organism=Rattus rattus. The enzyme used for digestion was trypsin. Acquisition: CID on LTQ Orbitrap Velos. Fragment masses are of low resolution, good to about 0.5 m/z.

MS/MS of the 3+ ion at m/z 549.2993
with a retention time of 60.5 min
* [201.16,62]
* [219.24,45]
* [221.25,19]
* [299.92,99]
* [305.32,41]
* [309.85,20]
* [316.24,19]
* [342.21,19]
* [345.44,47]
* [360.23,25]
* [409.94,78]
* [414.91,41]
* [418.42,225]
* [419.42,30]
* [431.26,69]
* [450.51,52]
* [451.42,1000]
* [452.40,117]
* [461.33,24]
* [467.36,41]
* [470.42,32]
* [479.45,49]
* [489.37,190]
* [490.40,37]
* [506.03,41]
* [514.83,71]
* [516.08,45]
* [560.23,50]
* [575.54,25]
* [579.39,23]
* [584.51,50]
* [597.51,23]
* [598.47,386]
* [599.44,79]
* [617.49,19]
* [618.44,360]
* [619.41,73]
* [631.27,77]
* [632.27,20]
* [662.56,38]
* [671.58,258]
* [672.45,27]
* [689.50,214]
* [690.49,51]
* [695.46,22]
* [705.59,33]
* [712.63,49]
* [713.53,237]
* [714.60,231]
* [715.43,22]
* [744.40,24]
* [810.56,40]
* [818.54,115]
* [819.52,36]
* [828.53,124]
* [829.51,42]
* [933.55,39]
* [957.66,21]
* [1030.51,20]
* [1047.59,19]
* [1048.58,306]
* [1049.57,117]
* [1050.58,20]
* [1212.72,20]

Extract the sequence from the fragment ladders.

The precursor, m/z 549.2993 with charge state 3+, has neutral mass 1644.876 Da.

The y ions, taken from the C-terminus, build up from water plus a proton (19.018):
y1 451.42: +432.40 = K(+304.21)
y2 598.47: +147.05 = F
y3 713.53: +115.06 = D
y4 828.53: +115.00 = D
y5 957.66: +129.13 = E
Final y -> MH+: 688.22 = a gap, left open

The b series goes from the N-terminus, and its starting value is a proton (1.007):
b1 418.42: +417.41 = L/I with the terminal +304.21
b2 489.37: +70.95 = A
b3 618.44: +129.07 = E
b4 689.50: +71.06 = A
b5 818.54: +129.04 = E
b6 933.55: +115.01 = D
b7 1048.58: +115.03 = D
From the last b ion up to MH+ less water: 579.29 = a gap (could be F + K(+304.21), or K(+304.21) + M(+15.99), in either order)

With a calculated mass of 1644.882 Da, [+304.2054]-LAEAEDDFK[+304.2054] is the matched peptide. Telling L from I takes more than these masses.

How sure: 0.99
Peak annotations:
451.42 y1
598.47 y2
299.92 y2²⁺
713.53 y3
828.53 y4
414.91 y4²⁺
957.66 y5
479.45 y5²⁺
514.83 y6²⁺
579.39 y7²⁺
418.42 b1
489.37 b2
618.44 b3
689.50 b4
345.44 b4²⁺
818.54 b5
409.94 b5²⁺
933.55 b6
467.36 b6²⁺
1048.58 b7
695.46 y3-H2O
671.58 b4-H2O
461.33 a2
419.42 b1 M+1
452.40 y1 M+1
490.40 b2 M+1
599.44 y2 M+1
619.41 b3 M+1
672.45 b4-H2O M+1
690.49 b4 M+1
819.52 b5 M+1
829.51 y4 M+1
1049.57 b7 M+1